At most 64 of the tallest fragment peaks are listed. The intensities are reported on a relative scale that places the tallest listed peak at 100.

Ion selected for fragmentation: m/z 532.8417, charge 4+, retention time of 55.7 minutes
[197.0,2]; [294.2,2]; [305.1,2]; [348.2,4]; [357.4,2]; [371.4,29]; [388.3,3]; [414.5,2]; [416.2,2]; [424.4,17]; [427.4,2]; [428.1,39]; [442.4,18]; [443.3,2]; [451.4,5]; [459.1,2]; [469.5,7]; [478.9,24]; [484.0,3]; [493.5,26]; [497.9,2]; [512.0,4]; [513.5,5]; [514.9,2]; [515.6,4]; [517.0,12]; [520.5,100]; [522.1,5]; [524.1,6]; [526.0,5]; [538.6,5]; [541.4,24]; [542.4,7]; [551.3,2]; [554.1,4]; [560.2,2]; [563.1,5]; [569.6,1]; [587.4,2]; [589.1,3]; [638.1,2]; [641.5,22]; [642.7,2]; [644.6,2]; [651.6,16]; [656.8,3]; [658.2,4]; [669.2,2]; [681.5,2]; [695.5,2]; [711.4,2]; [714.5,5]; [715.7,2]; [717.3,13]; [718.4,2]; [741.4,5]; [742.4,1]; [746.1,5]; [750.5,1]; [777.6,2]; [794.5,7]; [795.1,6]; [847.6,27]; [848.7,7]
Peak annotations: [(424.4, "y5^2"), (442.4, "b1"), (443.3, "b1 isotope"), (451.4, "y1"), (478.9, "y8^3"), (493.5, "b9^3"), (513.5, "a2"), (520.5, "y2-H2O"), (538.6, "y2"), (541.4, "b2"), (542.4, "b2 isotope"), (641.5, "b7^2"), (651.6, "y3"), (669.2, "y7^2"), (695.5, "b4"), (717.3, "y8^2"), (746.1, "y9^2"), (847.6, "y5"), (848.7, "y5 isotope")]
Proposed peptide: (+304.21)-HVPGPGK(+304.21)PVLSK(+304.21) (0.99)
Modifications: a TMTpro tag on the N-terminus, a TMTpro tag on K7 and a TMTpro tag on K12
Theoretical neutral mass: 2127.3350 Da
Precursor error: +1.3 ppm
Cleavages seen: 9 of 11
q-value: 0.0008
Protein's organism: Mus musculus
Order not shown by the fragments: G6-K7, P8-V9

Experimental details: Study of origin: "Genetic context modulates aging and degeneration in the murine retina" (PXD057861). The sample under study is from Mus musculus. Peptides were produced with trypsin as the protease. The mass spectrometer used was Orbitrap Eclipse, with CID as the fragmentation method. Fragment masses are of low resolution, good to about 0.5 m/z.